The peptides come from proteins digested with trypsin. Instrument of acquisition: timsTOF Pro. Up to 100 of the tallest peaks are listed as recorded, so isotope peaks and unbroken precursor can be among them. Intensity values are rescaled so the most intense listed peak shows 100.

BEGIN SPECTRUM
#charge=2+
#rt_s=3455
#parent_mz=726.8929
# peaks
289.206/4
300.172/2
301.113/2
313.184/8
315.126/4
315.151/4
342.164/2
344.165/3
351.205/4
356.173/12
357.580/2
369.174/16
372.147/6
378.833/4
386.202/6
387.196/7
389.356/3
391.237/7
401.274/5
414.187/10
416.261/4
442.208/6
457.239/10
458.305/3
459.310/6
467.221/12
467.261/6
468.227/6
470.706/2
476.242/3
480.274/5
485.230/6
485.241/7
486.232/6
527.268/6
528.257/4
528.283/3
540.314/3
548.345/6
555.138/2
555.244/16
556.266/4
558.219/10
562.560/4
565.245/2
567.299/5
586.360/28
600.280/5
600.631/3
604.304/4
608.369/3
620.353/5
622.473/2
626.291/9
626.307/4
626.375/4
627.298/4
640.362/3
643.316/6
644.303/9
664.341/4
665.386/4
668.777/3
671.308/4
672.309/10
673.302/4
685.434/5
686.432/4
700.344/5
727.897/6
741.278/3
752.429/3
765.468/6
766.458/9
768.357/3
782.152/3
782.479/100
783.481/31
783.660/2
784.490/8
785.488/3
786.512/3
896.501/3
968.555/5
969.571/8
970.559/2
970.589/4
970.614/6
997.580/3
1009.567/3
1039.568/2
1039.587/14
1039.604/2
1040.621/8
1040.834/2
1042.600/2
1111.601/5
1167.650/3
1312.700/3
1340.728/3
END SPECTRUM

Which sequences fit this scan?
1. LGDGAAWPVQGLIR, 0.99

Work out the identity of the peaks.
301.11 (internal GDGA) | 315.13 (internal DGAA) | 457.24 (a6) | 458.31 (y4) | 467.22 (b6-H2O) | 468.23 (b6-H2O isotope) | 485.23 (b6) | 586.36 (y5) | 608.37 (internal PVQGLI) | 643.32 (a7) | 671.31 (b7) | 685.43 (y6) | 686.43 (y6 isotope) | 768.36 (b8) | 782.48 (y7) | 783.48 (y7 isotope) | 784.49 (y7 2nd isotope) | 785.49 (y7 3rd isotope) | 968.56 (y8) | 1039.59 (y9) | 1167.65 (y11)

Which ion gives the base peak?
m/z 782.479: y7, the last 7 residues (PVQGLIR), charge 1+.